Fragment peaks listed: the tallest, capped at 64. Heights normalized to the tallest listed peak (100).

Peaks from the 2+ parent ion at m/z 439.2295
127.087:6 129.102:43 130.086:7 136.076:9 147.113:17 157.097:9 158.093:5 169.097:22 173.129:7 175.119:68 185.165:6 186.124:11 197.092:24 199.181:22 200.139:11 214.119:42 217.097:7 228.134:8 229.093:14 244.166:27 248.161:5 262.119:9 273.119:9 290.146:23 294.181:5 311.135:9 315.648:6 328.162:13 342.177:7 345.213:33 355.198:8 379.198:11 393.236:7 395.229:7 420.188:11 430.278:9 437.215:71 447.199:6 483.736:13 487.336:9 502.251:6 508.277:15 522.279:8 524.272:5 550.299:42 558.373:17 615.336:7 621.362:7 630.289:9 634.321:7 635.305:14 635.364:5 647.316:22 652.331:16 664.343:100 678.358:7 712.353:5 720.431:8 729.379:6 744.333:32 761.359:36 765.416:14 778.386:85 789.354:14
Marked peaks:
mz,ion
175.12,y1
290.15,y2
437.22,y3
550.30,y4
664.34,y5
778.39,y6
214.12,b2
328.16,b3
158.09,y1-17
273.12,y2-17
420.19,y3-17
647.32,y5-17
761.36,y6-17
197.09,b2-17
311.14,b3-17
186.12,a2
200.14,int(NL-28)
228.13,int(NL)
229.09,int(NN)
342.18,int(NNL)
Leading candidate: VNNLFDR
Certainty: 99%
Chemical formula: C38H60N12O12 | Calculated mass: 876.4454 Da | Matched intensity: 54% | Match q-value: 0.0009 | Precursor neutral mass: 876.444 Da | Residues whose order the peaks leave open: none
Probable co-eluting peptide: LLQETFK [z=2] - y1 147.11, y2 294.18, y3 395.23, y4 524.27, y5 652.33, y6 765.42

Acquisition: Organisms in this study: Sulfurospirillum multivorans and Sulfurospirillum cavolei NBRC 109482. Protease for the digest: trypsin. For these measurements the instrument was Orbitrap Fusion and fragmentation was done by HCD.